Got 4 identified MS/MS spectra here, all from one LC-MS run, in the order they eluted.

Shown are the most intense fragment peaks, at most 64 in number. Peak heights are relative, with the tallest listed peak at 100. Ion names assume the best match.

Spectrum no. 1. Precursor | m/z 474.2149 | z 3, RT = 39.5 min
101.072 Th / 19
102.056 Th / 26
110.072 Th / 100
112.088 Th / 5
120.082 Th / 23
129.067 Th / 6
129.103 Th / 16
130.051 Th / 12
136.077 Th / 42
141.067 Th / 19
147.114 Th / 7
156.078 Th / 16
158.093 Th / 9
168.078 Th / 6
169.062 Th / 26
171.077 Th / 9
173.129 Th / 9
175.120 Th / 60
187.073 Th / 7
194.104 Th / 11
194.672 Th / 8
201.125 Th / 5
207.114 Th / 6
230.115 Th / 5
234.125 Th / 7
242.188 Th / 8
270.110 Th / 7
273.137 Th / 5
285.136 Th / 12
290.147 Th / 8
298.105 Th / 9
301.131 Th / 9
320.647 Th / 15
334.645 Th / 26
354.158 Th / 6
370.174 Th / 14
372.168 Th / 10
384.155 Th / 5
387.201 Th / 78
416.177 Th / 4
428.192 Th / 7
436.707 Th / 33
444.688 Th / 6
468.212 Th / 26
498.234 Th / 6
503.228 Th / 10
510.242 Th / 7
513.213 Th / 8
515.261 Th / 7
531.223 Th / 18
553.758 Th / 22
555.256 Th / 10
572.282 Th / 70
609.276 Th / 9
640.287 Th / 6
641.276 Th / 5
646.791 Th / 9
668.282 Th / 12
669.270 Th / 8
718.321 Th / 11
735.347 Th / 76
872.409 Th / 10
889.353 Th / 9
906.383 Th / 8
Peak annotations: 101.072 is a1; 110.072 is Imm-H; 112.088 is Imm-R-17; 120.082 is Imm-F; 136.077 is Imm-Y; 158.093 is a2; 168.078 is b2-18; 169.062 is b2-17; 175.120 is y1; 187.073 is internal GQ(+0.98); 194.104 is y3^2; 273.137 is internal HY-28; 285.136 is internal FH; 290.147 is y2; 298.105 is b3-17; 301.131 is internal HY; 334.645 is b6-18^2; 354.158 is internal SFH-18; 370.174 is y3-17; 372.168 is internal SFH; 384.155 is b4-18; 387.201 is y3; 416.177 is b7-18^2; 428.192 is y7-17^2; 436.707 is y7^2; 444.688 is b8-18^2; 468.212 is precursor-18^3; 498.234 is y4-17; 510.242 is y8^2; 515.261 is y4; 531.223 is b5-18; 553.758 is y9^2; 555.256 is y5-17; 572.282 is y5; 609.276 is y10-18^2; 646.791 is y11^2; 668.282 is b6-18; 669.270 is b6-17; 718.321 is y6-17; 735.347 is y6; 872.409 is y7; 889.353 is b8-17; 906.383 is b8
Best candidate: QGQ(+0.98)SFHYGQPDR
Reliability: high, 98%
Protein match: Repetin (RPTN, Q6XPR3); Protein's organism: Homo sapiens; Measured neutral mass: 1419.623 Da; Order not shown by the fragments: G2-Q3

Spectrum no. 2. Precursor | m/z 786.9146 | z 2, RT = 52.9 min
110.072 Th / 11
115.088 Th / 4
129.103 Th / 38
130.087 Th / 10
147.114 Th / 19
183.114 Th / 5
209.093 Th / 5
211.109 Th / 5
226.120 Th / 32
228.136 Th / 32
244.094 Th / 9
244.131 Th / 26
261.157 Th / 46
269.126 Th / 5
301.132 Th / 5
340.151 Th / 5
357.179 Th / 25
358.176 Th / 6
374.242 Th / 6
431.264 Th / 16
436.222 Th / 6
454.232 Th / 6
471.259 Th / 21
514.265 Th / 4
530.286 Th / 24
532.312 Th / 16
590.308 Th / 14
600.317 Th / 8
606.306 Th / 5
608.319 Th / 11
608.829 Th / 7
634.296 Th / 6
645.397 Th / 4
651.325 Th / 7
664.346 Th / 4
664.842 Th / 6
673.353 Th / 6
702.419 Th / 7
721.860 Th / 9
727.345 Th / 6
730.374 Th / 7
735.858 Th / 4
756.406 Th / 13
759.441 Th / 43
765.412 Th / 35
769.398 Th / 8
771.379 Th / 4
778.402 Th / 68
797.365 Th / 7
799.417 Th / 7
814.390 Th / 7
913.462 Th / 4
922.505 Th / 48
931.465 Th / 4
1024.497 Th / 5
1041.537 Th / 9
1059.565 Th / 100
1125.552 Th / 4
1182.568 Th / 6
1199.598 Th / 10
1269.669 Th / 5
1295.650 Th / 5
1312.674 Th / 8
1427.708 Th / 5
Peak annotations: 110.072 is Imm-H; 129.103 is y1-18; 130.087 is y1-17; 147.114 is y1; 211.109 is b2-17; 228.136 is b2; 244.094 is internal NE; 244.131 is y2-17; 261.157 is y2; 301.132 is internal HY; 340.151 is b3-17; 357.179 is b3; 374.242 is y3; 431.264 is y4; 514.265 is b4; 530.286 is y10^2; 532.312 is y5; 600.317 is y11-17^2; 608.829 is y11^2; 634.296 is b5-17; 645.397 is y6; 651.325 is b5; 664.346 is y12-18^2; 664.842 is y12-17^2; 673.353 is y12^2; 702.419 is y7; 721.860 is y13-17^2; 730.374 is y13^2; 759.441 is y8; 778.402 is precursor-17^2; 797.365 is b6-17; 814.390 is b6; 922.505 is y9; 1024.497 is b9-17; 1059.565 is y10; 1182.568 is b11-17; 1199.598 is b11; 1295.650 is b12-17; 1312.674 is b12
Best candidate: LNER(+0.98)HYGGLTGLNK
Reliability: high, 99%
Measured neutral mass: 1571.815 Da; Order not shown by the fragments: none

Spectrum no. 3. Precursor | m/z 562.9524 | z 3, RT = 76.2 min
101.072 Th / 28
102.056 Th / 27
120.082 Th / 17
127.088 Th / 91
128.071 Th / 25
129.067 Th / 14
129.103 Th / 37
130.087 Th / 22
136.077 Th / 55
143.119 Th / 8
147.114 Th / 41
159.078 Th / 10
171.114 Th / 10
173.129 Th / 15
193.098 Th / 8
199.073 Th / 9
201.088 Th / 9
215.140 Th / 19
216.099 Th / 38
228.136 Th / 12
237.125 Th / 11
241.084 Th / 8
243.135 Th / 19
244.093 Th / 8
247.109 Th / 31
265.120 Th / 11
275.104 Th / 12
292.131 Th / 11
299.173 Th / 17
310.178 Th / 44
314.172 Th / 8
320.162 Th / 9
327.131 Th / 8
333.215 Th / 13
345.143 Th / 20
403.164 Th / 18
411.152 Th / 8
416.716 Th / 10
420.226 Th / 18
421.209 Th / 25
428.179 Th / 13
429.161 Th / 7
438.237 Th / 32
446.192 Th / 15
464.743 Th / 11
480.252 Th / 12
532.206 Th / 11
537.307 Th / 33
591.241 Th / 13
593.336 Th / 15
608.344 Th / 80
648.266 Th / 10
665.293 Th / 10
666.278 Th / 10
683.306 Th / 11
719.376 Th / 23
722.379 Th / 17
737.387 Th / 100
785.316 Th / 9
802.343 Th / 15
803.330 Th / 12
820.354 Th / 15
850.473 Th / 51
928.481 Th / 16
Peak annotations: 101.072 is Imm-Q; 102.056 is Imm-E; 129.103 is y1-18; 130.087 is y1-17; 136.077 is Imm-Y; 143.119 is internal AV-28; 147.114 is y1; 171.114 is internal AV; 199.073 is b2-17; 201.088 is internal EA; 215.140 is internal LE-28; 216.099 is b2; 228.136 is internal VQ; 237.125 is internal TY-28; 243.135 is internal LE; 244.093 is internal NE; 247.109 is internal TY-18; 265.120 is internal TY; 292.131 is internal QY; 299.173 is internal AVQ; 310.178 is y2; 314.172 is internal LEA; 327.131 is b3-18; 345.143 is b3; 420.226 is y3-18; 421.209 is y3-17; 428.179 is b4-18; 429.161 is b4-17; 438.237 is y3; 446.192 is b4; 537.307 is y4; 591.241 is b5-18; 608.344 is y5; 648.266 is b6-18; 666.278 is b6; 719.376 is y6-18; 737.387 is y6; 820.354 is b7-17; 850.473 is y7
Best candidate: TNETYGK(+43.01)LEAVQYK
Reliability: high, 99%
Protein match: Cystatin-A (CSTA, P01040); Protein's organism: Homo sapiens; Measured neutral mass: 1685.835 Da; Order not shown by the fragments: T1-N2, Y5-G6

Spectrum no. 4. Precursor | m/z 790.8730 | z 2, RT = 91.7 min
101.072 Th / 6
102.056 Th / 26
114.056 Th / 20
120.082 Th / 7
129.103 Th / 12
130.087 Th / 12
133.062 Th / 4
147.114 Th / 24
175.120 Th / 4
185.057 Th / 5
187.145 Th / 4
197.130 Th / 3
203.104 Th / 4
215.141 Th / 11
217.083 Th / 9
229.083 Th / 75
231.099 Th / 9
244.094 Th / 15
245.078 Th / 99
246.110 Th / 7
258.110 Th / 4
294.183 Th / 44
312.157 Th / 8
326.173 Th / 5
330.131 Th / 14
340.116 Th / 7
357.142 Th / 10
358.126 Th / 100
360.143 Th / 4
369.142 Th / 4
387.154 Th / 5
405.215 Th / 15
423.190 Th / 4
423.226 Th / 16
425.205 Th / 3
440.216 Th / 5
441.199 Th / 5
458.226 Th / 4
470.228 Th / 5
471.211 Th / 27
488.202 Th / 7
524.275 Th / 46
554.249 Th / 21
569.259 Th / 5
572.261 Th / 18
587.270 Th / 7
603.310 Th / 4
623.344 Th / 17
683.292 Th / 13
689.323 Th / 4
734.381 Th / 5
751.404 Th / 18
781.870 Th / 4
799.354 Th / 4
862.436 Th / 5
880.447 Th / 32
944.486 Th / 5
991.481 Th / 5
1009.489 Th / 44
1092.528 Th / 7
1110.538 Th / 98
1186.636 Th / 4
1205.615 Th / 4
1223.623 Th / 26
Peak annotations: 101.072 is Imm-Q; 102.056 is Imm-E; 120.082 is Imm-F; 129.103 is y1-18; 130.087 is y1-17; 147.114 is y1; 187.145 is internal LT-28; 197.130 is internal LT-18; 203.104 is internal TE-28; 215.141 is internal LT; 231.099 is internal TE; 244.094 is internal DQ; 258.110 is internal EQ; 294.183 is y2; 360.143 is internal TEE; 369.142 is internal EEQ-18; 387.154 is internal EEQ; 405.215 is y3-18; 423.226 is y3; 458.226 is internal DQLT; 488.202 is internal TEEQ; 524.275 is y4; 603.310 is y10-18^2; 623.344 is y5; 734.381 is y6-17; 751.404 is y6; 781.870 is precursor-18^2; 862.436 is y7-18; 880.447 is y7; 991.481 is y8-18; 1009.489 is y8; 1092.528 is y9-18; 1110.538 is y9; 1205.615 is y10-18; 1223.623 is y10
Best candidate: (+43.01)-ADQLTEEQVTEFK
Reliability: fairly high, 90%
Protein match: Calmodulin-like protein 3 (CALML3, P27482); Protein's organism: Homo sapiens; Measured neutral mass: 1579.731 Da; Order not shown by the fragments: A1-Q3

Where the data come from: The material is from Homo sapiens. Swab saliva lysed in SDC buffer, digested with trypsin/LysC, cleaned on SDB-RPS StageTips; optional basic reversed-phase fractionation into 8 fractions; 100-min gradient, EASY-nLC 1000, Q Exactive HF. Conditions of this sample: material: saliva; clinical group: healthy; fraction: 2. Protein digestion was performed with trypsin. Peptides were fragmented with HCD.